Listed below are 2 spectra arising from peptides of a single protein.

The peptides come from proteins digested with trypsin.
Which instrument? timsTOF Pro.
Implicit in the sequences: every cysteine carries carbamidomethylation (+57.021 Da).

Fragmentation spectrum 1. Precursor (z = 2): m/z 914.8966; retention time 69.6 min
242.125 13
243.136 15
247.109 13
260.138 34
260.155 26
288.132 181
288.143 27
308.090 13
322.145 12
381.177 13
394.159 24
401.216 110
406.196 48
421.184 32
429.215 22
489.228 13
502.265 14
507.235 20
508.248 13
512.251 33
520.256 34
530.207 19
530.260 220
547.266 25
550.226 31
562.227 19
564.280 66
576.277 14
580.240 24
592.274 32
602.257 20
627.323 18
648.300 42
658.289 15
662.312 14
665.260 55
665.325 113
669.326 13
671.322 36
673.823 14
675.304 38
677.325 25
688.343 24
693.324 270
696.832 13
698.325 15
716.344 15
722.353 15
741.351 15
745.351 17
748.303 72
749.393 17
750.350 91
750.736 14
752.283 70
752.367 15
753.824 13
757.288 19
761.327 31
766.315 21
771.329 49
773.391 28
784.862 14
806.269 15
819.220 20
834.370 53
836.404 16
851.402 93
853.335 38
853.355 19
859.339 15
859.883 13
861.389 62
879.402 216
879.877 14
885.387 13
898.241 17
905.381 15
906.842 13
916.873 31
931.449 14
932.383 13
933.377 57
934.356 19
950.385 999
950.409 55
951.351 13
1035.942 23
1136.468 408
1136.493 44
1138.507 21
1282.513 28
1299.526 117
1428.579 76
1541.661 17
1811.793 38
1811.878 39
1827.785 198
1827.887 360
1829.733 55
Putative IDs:
  TWIEYWPTSDECNK | 0.99
Fragment assignments: 421.184 (y3+) | 550.226 (y4+) | 665.260 (y5+) | 752.283 (y6+) | 853.335 (y7+) | 950.385 (y8+) | 1136.468 (y9+) | 1299.526 (y10+) | 1428.579 (y11+) | 1541.661 (y12+) | 771.329 (y12++) | 288.132 (b2+) | 401.216 (b3+) | 530.260 (b4+) | 693.324 (b5+) | 879.402 (b6+) | 932.383 (y8-H2O+) | 1282.513 (y10-NH3+) | 512.251 (b4-H2O+) | 675.304 (b5-H2O+) | 861.389 (b6-H2O+) | 260.138 (a2+) | 502.265 (a4+) | 665.325 (a5+) | 851.402 (a6+) | 243.136 (internal IE) | 406.196 (internal IEY) | 429.215 (internal WIE) | 530.207 (internal PTSDE) | 592.274 (internal WIEY)

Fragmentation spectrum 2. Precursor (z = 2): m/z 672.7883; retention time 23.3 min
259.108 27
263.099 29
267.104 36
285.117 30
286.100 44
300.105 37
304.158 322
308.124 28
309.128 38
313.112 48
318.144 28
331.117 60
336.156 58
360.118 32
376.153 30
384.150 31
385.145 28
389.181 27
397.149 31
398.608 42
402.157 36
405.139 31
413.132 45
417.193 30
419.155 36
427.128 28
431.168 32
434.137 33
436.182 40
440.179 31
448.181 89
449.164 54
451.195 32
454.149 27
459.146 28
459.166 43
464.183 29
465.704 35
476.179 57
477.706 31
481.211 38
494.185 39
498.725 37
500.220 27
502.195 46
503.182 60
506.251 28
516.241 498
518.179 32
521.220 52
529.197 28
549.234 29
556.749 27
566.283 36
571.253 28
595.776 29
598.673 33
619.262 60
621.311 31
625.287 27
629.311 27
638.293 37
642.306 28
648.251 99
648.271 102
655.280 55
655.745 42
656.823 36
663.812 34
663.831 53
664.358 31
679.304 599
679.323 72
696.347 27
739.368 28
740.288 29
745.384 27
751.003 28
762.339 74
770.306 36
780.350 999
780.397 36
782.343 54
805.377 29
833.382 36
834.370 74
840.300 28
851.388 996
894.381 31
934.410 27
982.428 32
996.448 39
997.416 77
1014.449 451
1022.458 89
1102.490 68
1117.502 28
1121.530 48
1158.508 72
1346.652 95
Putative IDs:
  ADGSYATYPDER | 0.99
Fragment assignments: 304.158 (y2+) | 516.241 (y4+) | 679.304 (y5+) | 780.350 (y6+) | 851.388 (y7+) | 1014.449 (y8+) | 1158.508 (y10+) | 494.185 (b5+) | 402.157 (y3-NH3+) | 762.339 (y6-H2O+) | 833.382 (y7-H2O+) | 417.193 (y7-H2O++) | 996.448 (y8-H2O+) | 997.416 (y8-NH3+) | 498.725 (y8-H2O++) | 313.112 (b4-H2O+) | 476.179 (b5-H2O+) | 308.124 (internal GSY) | 318.144 (internal YAT-H2O) | 336.156 (internal YAT)

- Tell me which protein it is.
  Complement C3-like (LOC115178882, A0A674EEZ3, Salmo trutta).